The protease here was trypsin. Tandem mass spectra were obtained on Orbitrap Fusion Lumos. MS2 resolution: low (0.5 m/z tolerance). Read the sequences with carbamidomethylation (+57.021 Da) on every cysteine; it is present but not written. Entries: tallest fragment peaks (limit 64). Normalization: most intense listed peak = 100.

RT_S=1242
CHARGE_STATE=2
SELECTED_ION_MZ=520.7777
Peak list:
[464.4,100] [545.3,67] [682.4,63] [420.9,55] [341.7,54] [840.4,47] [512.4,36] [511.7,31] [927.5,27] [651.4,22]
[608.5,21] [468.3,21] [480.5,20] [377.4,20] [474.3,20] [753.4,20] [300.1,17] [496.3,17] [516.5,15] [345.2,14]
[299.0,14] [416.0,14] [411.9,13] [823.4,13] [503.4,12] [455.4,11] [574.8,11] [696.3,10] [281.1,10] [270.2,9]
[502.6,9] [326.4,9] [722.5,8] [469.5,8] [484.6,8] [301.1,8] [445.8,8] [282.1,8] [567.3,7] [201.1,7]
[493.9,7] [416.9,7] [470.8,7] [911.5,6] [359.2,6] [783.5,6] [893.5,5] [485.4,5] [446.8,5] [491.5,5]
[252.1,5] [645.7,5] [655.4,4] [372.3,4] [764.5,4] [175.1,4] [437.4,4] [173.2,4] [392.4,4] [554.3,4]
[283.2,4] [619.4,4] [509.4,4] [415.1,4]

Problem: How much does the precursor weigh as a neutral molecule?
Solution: First m/z − 1.00728, then × 2: 1039.541 Da.

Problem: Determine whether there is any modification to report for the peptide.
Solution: No, none to report.

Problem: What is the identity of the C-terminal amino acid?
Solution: Arginine (R)

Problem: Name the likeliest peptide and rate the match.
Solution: LSSAHAELGR
Conf.: 99%

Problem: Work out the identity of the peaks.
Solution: 173.2 is a_2+ | 175.1 is y_1+ | 201.1 is b_2+ | 270.2 is b_3-H2O+ | 341.7 is y_6++ | 345.2 is y_3+ | 359.2 is b_4+ | 377.4 is y_7++ | 411.9 is y_8-H2O++ | 420.9 is y_8++ | 455.4 is y_9-H2O++ | 464.4 is y_9++ | 468.3 is a_5+ | 474.3 is y_4+ | 496.3 is b_5+ | 511.7 is prec-H2O++ | 545.3 is y_5+ | 567.3 is b_6+ | 682.4 is y_6+ | 696.3 is b_7+ | 753.4 is y_7+ | 823.4 is y_8-NH3+ | 840.4 is y_8+ | 927.5 is y_9+

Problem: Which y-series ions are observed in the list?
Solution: y1, y3, y4, y5, y6, y7, y8 and y9.